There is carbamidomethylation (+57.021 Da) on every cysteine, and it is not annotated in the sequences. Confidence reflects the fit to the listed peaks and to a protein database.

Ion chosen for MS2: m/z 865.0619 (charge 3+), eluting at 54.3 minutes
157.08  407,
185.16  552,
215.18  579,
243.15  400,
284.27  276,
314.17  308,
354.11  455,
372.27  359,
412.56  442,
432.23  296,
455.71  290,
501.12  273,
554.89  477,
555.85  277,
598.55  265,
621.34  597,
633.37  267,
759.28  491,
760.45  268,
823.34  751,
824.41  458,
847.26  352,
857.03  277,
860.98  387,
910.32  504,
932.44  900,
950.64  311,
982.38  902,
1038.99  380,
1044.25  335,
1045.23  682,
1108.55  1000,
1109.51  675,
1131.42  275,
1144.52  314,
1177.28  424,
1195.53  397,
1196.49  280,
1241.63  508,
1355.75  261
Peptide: ALEYSNGIFDCQSPTSPFM[Oxidation]GSLR (0.90)
Molecular formula: C112H169N29O38S2
Calculated mass: 2592.1625 Da
Bond coverage: 7 of 22
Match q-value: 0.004
Protein: Liprin-beta-1 (PPFIBP1, Q86W92)
Position in protein: 25-47
Precursor neutral mass: 2592.164 Da
Order taken from the database: A1-L2, Y4-Q12, P14-T15, P17-M19, G20-R23
Fragment ions:
432.23	y4
823.34	y7
910.32	y8
455.71	y8^2+
1108.55	y10
554.89	y10^2+
1195.53	y11
598.55	y11^2+
185.16	b2
314.17	b3
1131.42	y20-H2O^2+
1144.52	b21-H2O^2+
157.08	a2 or y1-H2O
824.41	y7 iso1
1109.51	y10 iso1
1196.49	y11 iso1

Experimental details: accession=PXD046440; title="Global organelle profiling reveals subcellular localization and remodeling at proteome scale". The study covers Homo sapiens and Human coronavirus OC43. Sample conditions: strain: HEK293; material: cells. Cleavage enzyme: trypsin. The fragmentation method was HCD, and the measurements were made on Orbitrap Fusion Lumos. Low-resolution MS/MS; allow 0.5 m/z on fragment masses.